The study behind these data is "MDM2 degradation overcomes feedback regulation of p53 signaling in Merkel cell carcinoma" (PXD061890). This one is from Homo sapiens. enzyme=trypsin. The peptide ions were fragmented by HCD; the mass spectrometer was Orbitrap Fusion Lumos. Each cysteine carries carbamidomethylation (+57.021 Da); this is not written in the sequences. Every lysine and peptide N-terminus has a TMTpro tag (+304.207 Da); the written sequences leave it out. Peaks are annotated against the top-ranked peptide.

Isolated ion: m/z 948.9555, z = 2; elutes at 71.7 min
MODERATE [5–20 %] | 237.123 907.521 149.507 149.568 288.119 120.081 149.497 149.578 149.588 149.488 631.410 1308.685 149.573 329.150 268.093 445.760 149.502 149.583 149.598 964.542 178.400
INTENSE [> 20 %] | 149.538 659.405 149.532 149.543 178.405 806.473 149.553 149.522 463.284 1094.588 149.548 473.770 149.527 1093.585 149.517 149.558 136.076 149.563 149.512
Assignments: 329.150: y2 +YF; 463.284: b2 +GT; 659.405: b4 +PV; 806.473: b5 +F; 907.521: b6 +T; 964.542: b7 +G; 1093.585: b8 +E; 631.410: a4; 288.119: TGE internal; 120.081: Imm-F; 136.076: Imm-Y; 1094.588: b8 13C
Call: GTPVFTGEVDCTYF (0.99)
Elemental formula: C80[13C]7H126N16[15N]2O27S
Theoretical neutral mass: 1895.8936 Da
Share of listed intensity explained: 31%
Bonds covered: 7 of 13
Source protein: Cation-independent mannose-6-phosphate receptor (IGF2R, P11717)
Residues: 444-457
Taxon: Homo sapiens
Neutral mass: 1895.896 Da